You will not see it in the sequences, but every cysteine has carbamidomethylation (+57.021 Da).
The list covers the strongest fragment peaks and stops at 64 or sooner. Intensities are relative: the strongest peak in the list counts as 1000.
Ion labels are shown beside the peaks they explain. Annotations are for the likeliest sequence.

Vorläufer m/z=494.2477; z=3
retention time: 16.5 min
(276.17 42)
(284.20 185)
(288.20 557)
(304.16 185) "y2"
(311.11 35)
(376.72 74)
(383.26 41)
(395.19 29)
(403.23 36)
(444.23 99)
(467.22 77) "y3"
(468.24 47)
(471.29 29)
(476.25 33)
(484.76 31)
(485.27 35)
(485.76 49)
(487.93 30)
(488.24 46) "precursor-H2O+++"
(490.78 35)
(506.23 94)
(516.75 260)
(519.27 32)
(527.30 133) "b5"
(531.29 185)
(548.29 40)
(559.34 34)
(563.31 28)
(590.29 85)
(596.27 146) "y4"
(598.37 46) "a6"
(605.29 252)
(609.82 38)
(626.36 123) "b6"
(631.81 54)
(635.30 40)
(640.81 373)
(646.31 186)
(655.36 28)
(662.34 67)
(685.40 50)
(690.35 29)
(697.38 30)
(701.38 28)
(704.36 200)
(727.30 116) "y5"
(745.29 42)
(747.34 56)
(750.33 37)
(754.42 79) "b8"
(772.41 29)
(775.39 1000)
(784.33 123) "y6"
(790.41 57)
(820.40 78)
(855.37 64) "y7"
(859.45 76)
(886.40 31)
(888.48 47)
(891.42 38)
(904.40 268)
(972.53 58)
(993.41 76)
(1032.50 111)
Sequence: LRDAAVAGMEYER - 99%
Theoretical neutral mass: 1479.7140 Da; Intensity explained: 17%; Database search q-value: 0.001; Protein: Lantibiotic modification protein (MXAN_2857, Q1D8F5); Protein positions: 908-920; Species: Myxococcus xanthus; Order taken from the database: L1-A5, E12-R13
Probable co-eluting peptide: VIAVVSDER (2+), giving b3 284.20, b4 383.26, y5 605.29, y6 704.36, y7 775.39, y8 888.48

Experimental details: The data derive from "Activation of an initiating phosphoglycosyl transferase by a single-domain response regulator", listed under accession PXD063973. Sample source (organism): Myxococcus xanthus DK 1622. Experimental condition: strain: DK1622 background; material: cells. For digestion, trypsin was used. Fragmentation: HCD; instrument: Orbitrap Exploris 480.